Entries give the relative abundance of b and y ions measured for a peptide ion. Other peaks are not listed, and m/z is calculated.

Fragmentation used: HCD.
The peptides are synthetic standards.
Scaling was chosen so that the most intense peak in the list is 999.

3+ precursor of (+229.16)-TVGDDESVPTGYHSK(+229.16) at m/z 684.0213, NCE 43
300.687:330 y3^2
331.218:240 b1
376.276:380 y1
382.219:40 y4^2
410.729:40 y5^2
430.286:240 b2
461.253:60 y6^2
463.308:999 y2
487.308:90 b3
509.780:110 y7^2
600.367:420 y3
602.335:370 b4
717.362:699 b5
763.430:50 y4
820.451:120 y5
846.404:490 b6
921.499:130 y6
933.436:500 b7
1018.552:170 y7
1032.505:100 b8

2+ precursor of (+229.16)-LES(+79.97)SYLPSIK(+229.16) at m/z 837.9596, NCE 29
343.254:230 b1
376.276:460 y1
472.297:260 b2
489.360:80 y2
576.392:50 y3
639.295:20 b3
673.445:999 y4
726.327:20 b4
786.529:210 y5
889.391:100 b5
949.592:90 y6
1002.475:280 b6
1036.624:190 y7
1203.622:40 y8
1299.644:20 b9

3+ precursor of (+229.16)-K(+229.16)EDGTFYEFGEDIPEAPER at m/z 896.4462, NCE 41
175.119:719 y1
294.218:50 b1^2
304.162:30 y2
358.739:140 b2^2
401.214:330 y3
416.252:999 b3^2
444.763:290 b4^2
472.251:889 y4
495.287:619 b5^2
568.821:519 b6^2
587.428:160 b1
601.294:110 y5
650.353:200 b7^2
698.347:669 y6
714.874:170 b8^2
788.408:60 b9^2
811.431:679 y7
831.498:310 b3
888.519:110 b4
926.458:100 y8
938.954:30 b12^2
989.567:170 b5
1112.522:120 y10
1136.635:110 b6
1259.590:70 y11
1299.698:40 b7
1388.633:30 y12
1428.741:20 b8
1551.696:20 y13

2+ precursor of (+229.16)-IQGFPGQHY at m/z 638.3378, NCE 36
182.081:20 y1
319.140:450 y2
343.254:160 b1
471.313:180 b2
504.220:20 y4
528.334:390 b3
547.801:40 b8^2
601.273:160 y5
675.403:999 b4
772.456:30 b5
805.363:20 y7
829.477:310 b6
957.536:599 b7

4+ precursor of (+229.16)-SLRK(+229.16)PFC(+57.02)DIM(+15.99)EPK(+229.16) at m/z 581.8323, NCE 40
237.168:150 y2^2
293.697:30 b3^2
317.202:50 b1
376.276:280 y1
396.594:10 b6^3
449.937:30 b7^3
472.326:60 b4^2
473.328:769 y2
488.280:999 b8^3
525.974:90 b9^3
574.986:30 b10^3
586.387:50 b3
594.387:10 b6^2
602.371:70 y3
674.402:20 b7^2
731.916:370 b8^2
749.406:20 y4
788.458:60 b9^2
862.491:20 y5

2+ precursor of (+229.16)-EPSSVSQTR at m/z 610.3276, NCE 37
175.119:200 y1
276.167:30 y2
359.213:460 b1
404.225:20 y3
431.225:20 y8^2
491.257:30 y4
543.298:30 b3
590.326:30 y5
630.330:160 b4
677.358:50 y6
729.398:150 b5
764.390:50 y7
816.430:120 b6
861.442:999 y8
944.489:80 b7

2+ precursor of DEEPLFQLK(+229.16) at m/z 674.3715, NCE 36
245.077:380 b2
374.119:100 b3
376.276:879 y1
471.172:60 b4
487.815:190 y6^2
489.360:819 y2
617.418:759 y3
764.487:999 y4
877.571:250 y5
974.624:370 y6